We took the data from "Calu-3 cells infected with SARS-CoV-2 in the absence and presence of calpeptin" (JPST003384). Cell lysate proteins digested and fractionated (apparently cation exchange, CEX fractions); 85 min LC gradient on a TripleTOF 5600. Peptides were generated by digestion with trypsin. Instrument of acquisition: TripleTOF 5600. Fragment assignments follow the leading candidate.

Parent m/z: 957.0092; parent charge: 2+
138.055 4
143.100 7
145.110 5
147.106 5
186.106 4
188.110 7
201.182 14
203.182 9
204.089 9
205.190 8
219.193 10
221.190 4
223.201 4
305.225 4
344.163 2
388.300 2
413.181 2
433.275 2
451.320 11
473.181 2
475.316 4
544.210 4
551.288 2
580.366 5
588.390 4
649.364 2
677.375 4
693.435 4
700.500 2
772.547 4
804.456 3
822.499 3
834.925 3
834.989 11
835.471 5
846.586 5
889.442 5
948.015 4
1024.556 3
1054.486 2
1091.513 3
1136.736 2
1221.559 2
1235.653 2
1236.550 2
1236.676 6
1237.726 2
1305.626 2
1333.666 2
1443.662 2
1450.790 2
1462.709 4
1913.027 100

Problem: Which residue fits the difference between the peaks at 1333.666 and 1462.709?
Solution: The separation is 129.043, consistent with glutamate (E) at residue mass 129.043.

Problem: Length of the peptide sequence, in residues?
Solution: 11 residues.

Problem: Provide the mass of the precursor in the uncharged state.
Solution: 1912.004 Da; that is (m/z − 1.00728) times 2.

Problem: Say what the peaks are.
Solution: y1 451.32; y2 580.37; y3 693.44; y4 822.50; y6 1024.56; y9++ 834.99; b3 677.38; b5 889.44; b7 1091.51; b9 1333.67; b10 1462.71; parent-H2O++ 948.02; parent 1913.03

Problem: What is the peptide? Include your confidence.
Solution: [+42.0106]-SDK[+304.2054]PDMAEIEK[+304.2054]
Confidence in the match: 0.99

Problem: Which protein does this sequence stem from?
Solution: Thymosin beta-4 (TMSB4X, P62328), residues 2 to 12.

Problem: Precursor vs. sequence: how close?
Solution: Calculated m/z 957.0109 implies an error of -1.8 ppm.

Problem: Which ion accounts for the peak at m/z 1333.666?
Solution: The peak at m/z 1333.666 is the ion b9, which here means the first 9 residues (SDKPDMAEI), charge 1+.